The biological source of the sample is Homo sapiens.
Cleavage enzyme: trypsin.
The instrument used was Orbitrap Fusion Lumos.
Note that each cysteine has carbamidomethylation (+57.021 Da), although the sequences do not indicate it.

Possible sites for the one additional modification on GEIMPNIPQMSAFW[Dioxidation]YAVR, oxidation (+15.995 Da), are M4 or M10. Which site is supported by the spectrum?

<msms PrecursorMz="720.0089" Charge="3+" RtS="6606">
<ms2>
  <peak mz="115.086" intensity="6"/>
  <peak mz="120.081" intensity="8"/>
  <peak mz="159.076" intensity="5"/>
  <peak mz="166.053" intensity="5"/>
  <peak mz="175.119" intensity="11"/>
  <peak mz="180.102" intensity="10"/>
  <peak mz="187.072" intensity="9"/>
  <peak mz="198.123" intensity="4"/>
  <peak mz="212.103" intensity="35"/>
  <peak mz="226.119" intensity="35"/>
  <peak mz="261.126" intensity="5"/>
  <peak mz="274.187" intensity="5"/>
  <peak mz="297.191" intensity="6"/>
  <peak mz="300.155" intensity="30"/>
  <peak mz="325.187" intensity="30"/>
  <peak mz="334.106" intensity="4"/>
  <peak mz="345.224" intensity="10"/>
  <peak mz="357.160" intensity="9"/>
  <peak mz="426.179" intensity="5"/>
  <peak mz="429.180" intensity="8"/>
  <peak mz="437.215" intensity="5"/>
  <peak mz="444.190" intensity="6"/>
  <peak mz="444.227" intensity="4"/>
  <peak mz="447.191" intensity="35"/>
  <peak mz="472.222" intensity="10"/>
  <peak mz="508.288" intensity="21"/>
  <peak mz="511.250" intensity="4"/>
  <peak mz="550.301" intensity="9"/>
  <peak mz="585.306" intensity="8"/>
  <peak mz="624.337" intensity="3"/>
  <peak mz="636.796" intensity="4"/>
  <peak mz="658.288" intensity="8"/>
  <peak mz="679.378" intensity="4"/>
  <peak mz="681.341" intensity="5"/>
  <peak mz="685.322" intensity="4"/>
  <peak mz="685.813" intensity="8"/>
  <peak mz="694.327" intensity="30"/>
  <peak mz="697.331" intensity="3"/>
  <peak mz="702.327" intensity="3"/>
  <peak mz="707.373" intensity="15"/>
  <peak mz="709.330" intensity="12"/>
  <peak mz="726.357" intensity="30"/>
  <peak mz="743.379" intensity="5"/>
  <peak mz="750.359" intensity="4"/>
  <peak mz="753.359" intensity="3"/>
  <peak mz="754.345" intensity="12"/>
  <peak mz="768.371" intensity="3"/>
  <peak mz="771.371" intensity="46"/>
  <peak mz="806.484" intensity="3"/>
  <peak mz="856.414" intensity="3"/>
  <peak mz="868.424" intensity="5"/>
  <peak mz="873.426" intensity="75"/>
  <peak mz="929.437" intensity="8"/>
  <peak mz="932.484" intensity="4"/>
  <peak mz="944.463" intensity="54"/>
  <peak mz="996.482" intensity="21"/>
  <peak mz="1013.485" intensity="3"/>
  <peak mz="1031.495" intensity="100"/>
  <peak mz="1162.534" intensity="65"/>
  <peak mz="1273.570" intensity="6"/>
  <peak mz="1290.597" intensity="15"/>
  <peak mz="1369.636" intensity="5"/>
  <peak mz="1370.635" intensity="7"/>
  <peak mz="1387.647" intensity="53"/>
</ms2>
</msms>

The site of modification is M4; the peptide is GEIM[Oxidation]PNIPQMSAFW[Dioxidation]YAVR. The evidence from b7 at 771.371, y9 at 1162.534 and y11 at 1387.647 fits M4 and not M10.

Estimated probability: 90%
Marked peaks: 120.081 is F immonium | 159.076 is a2 | 175.119 is y1 | 187.072 is b2 | 198.123 is PQ-CO internal | 212.103 is PN internal | 226.119 is PQ internal | 261.126 is IM[Oxidation] internal | 274.187 is y2 | 300.155 is b3 | 325.187 is PNI internal | 345.224 is y3 | 357.160 is PQM internal | 429.180 is b4-H2O | 437.215 is y6++ | 444.190 is PQMS internal | 447.191 is b4 | 472.222 is IM[Oxidation]PN internal | 508.288 is y4 | 550.301 is PNIPQ internal | 636.796 is y10-H2O++ | 658.288 is b6 | 681.341 is PNIPQM internal | 685.322 is y11-H2O++ | 685.813 is y11-NH3++ | 694.327 is y11++ | 707.373 is b7-CH4SO | 709.330 is y5-NH3 | 726.357 is y5 | 743.379 is a7 | 753.359 is b7-H2O | 754.345 is b7-NH3 | 771.371 is b7 | 856.414 is y14++ | 868.424 is b8 | 873.426 is y6 | 932.484 is b9-CH4SO | 944.463 is y7 | 996.482 is b9 | 1013.485 is y8-H2O | 1031.495 is y8 | 1162.534 is y9 | 1273.570 is y10-NH3 | 1290.597 is y10 | 1369.636 is y11-H2O | 1370.635 is y11-H2O isotope | 1387.647 is y11